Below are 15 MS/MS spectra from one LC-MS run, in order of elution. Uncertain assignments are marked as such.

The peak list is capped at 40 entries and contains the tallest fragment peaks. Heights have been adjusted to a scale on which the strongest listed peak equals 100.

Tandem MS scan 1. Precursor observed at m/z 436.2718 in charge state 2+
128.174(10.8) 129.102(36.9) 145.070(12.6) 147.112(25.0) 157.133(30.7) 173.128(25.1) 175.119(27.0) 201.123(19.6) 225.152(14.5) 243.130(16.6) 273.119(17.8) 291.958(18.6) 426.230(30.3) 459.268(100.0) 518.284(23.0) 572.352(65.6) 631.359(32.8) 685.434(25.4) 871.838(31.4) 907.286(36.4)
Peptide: not identified

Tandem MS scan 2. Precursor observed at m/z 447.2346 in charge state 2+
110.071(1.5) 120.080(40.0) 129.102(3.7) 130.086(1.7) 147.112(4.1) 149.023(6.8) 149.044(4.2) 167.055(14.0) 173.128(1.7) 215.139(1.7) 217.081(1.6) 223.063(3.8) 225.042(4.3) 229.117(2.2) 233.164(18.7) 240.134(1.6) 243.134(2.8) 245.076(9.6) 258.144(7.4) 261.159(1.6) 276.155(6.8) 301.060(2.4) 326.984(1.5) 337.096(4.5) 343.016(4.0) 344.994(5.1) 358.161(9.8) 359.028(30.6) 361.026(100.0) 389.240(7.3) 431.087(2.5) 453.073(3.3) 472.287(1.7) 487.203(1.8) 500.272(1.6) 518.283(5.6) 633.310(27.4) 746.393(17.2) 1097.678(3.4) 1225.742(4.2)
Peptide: FLDELEK
ID confidence: 98%
Elemental formula: C41H64N8O14
Backbone bonds with an ion: 6 of 6
From protein: Global transcriptional regulator CodY (codY, P63843)
Fragment assignments:
110.071(1.5)[unknown] 120.080(40.0)[immonium F] 129.102(3.7)[y1-H2O+] 130.086(1.7)[y1-NH3+] 147.112(4.1)[y1+] 149.023(6.8)[unknown] 149.044(4.2)[unknown] 167.055(14.0)[unknown] 173.128(1.7)[unknown] 215.139(1.7)[unknown] 217.081(1.6)[unknown] 223.063(3.8)[unknown] 225.042(4.3)[unknown] 229.117(2.2)[unknown] 233.164(18.7)[a2+] 240.134(1.6)[unknown] 243.134(2.8)[unknown] 245.076(9.6)[unknown] 258.144(7.4)[y2-H2O+] 261.159(1.6)[b2+] 276.155(6.8)[y2+] 301.060(2.4)[unknown] 326.984(1.5)[unknown] 337.096(4.5)[unknown] 343.016(4.0)[unknown] 344.994(5.1)[unknown] 358.161(9.8)[int(LDE)] 359.028(30.6)[unknown] 361.026(100.0)[unknown] 389.240(7.3)[y3+] 431.087(2.5)[unknown] 453.073(3.3)[unknown] 472.287(1.7)[unknown] 487.203(1.8)[int(DELE)] 500.272(1.6)[y4-H2O+] 518.283(5.6)[y4+] 633.310(27.4)[y5+] 746.393(17.2)[y6+] 1097.678(3.4)[unknown] 1225.742(4.2)[unknown]

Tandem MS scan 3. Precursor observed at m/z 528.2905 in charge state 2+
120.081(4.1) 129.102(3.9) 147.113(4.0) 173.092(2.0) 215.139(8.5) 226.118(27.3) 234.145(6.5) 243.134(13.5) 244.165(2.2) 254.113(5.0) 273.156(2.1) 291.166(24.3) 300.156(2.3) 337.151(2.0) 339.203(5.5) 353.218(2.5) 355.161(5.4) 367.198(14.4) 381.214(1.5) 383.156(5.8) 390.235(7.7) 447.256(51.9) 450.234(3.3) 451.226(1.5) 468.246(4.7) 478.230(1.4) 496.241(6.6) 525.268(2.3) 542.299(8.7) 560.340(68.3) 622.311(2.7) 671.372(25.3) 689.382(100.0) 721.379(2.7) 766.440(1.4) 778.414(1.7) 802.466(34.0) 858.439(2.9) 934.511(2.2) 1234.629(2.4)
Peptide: none found

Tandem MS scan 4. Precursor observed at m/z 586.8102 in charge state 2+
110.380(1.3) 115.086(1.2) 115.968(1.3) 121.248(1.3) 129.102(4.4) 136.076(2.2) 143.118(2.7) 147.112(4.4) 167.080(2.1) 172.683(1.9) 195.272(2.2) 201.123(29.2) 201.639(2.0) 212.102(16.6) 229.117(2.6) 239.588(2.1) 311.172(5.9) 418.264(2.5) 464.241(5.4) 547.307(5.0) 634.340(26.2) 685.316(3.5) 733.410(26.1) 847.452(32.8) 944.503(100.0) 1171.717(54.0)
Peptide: DIPNVSESALK
ID confidence: 98%
Elemental formula: C50H85N13O19
Backbone bonds with an ion: 7 of 10
From protein: DNA-directed RNA polymerase subunit beta (rpoB, Q932F8)
Fragment assignments:
110.380(1.3)[unknown] 115.086(1.2)[unknown] 115.968(1.3)[unknown] 121.248(1.3)[unknown] 129.102(4.4)[y1-H2O+] 136.076(2.2)[unknown] 143.118(2.7)[unknown] 147.112(4.4)[y1+] 167.080(2.1)[unknown] 172.683(1.9)[unknown] 195.272(2.2)[unknown] 201.123(29.2)[a2+] 201.639(2.0)[unknown] 212.102(16.6)[int(PN)] 229.117(2.6)[b2+] 239.588(2.1)[unknown] 311.172(5.9)[int(PNV)] 418.264(2.5)[y4+] 464.241(5.4)[y9-NH3++] 547.307(5.0)[y5+] 634.340(26.2)[y6+] 685.316(3.5)[unknown] 733.410(26.1)[y7+] 847.452(32.8)[y8+] 944.503(100.0)[y9+] 1171.717(54.0)[unknown]

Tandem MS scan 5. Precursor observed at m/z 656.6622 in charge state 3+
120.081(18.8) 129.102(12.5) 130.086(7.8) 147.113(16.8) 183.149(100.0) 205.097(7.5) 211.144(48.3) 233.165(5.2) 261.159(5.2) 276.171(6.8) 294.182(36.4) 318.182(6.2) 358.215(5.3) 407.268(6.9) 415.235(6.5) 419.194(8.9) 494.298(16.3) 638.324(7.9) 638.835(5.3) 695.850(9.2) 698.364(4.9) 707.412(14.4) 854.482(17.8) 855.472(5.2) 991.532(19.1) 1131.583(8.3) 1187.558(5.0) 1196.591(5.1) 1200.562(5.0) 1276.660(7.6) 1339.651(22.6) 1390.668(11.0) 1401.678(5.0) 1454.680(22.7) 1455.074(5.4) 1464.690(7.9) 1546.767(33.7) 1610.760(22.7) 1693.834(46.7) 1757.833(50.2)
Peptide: not identified

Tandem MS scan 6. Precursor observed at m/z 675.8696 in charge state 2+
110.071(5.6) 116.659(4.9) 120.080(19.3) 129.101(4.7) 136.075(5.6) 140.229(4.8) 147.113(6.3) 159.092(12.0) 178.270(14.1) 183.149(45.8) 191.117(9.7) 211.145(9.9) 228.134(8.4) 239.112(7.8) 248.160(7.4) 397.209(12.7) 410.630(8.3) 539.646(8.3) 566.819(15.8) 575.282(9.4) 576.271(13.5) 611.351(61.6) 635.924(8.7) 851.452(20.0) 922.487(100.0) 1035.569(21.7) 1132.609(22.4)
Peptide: none found

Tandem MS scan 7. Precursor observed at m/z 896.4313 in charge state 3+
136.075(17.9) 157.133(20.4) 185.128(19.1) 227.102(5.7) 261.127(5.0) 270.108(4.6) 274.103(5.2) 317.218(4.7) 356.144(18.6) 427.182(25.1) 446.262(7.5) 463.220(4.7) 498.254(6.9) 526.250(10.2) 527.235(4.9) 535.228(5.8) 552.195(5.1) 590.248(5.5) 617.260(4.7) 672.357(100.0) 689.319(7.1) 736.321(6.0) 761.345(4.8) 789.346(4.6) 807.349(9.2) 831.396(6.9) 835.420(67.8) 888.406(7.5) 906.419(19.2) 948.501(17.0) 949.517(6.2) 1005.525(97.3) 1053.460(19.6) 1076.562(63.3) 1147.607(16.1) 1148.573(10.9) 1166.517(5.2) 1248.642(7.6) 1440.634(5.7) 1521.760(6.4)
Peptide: none found

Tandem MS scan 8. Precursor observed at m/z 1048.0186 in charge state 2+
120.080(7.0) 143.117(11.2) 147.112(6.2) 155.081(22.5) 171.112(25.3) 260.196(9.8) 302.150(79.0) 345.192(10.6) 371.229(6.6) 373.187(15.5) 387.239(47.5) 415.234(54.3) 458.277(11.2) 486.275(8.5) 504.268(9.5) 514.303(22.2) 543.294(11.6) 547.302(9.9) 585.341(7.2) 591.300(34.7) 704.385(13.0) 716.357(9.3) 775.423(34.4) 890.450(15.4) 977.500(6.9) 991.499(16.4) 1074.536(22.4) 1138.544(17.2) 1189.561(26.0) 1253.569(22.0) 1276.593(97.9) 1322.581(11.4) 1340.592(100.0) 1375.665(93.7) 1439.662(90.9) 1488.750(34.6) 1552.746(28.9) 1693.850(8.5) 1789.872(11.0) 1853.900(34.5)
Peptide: no peptide assigned

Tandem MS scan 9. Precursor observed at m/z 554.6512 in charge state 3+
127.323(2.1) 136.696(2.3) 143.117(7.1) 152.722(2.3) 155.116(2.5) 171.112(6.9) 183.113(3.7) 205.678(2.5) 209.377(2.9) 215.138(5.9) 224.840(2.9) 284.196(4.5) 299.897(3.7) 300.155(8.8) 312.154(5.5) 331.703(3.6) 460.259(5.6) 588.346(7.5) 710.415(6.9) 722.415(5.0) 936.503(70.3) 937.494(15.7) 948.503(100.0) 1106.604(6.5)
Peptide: no peptide assigned

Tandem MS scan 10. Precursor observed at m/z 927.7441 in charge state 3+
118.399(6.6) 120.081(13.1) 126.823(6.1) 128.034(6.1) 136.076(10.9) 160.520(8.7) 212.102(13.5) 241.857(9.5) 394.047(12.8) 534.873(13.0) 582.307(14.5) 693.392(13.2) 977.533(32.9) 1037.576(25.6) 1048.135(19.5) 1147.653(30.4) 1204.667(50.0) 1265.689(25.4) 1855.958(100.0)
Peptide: no confident match

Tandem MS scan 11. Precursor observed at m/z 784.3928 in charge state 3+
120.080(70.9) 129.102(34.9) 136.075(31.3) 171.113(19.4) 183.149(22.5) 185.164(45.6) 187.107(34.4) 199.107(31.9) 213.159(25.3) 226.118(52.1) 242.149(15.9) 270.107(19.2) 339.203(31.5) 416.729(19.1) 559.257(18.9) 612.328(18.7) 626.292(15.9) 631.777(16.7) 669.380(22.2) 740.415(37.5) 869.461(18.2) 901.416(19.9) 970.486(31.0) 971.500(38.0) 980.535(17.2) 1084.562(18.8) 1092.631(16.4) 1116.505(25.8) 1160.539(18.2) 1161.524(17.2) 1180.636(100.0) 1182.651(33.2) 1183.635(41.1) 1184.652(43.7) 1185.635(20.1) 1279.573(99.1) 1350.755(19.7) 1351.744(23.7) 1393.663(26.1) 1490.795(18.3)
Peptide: no peptide assigned

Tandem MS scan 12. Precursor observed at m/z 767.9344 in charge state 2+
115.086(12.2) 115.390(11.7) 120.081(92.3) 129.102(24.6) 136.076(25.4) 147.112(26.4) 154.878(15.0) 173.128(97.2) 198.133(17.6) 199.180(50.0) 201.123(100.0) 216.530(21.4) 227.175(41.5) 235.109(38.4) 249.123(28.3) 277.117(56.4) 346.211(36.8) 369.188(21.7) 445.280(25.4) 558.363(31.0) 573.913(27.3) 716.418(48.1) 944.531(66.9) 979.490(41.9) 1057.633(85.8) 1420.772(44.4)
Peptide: no reliable match

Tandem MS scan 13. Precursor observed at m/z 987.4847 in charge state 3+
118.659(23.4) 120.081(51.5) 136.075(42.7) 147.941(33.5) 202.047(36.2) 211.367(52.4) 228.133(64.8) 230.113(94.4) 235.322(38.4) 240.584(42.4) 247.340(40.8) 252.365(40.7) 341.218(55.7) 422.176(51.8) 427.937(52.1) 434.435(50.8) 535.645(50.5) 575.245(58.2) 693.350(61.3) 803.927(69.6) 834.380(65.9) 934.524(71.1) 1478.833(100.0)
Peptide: unknown

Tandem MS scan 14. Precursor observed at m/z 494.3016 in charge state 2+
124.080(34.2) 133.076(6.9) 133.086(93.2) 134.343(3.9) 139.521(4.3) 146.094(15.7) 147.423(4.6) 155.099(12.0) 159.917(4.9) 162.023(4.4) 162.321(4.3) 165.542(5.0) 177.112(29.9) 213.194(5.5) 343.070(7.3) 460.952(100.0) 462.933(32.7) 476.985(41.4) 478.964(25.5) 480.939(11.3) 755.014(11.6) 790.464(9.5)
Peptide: no reliable match

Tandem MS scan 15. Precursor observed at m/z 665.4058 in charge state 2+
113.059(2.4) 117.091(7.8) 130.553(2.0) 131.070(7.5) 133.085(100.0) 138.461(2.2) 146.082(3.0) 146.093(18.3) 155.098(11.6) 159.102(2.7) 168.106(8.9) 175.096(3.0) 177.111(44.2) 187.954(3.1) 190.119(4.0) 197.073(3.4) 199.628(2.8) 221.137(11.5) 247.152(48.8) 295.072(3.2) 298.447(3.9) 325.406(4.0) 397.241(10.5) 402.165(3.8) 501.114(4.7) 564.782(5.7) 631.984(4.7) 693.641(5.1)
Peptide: not identified

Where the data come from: The sample analysed here came from Staphylococcus aureus. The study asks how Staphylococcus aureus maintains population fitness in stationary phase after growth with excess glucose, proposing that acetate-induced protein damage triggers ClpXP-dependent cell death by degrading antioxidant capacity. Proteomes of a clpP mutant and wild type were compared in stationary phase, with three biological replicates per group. Digested with trypsin. The instrument was Orbitrap Fusion Lumos.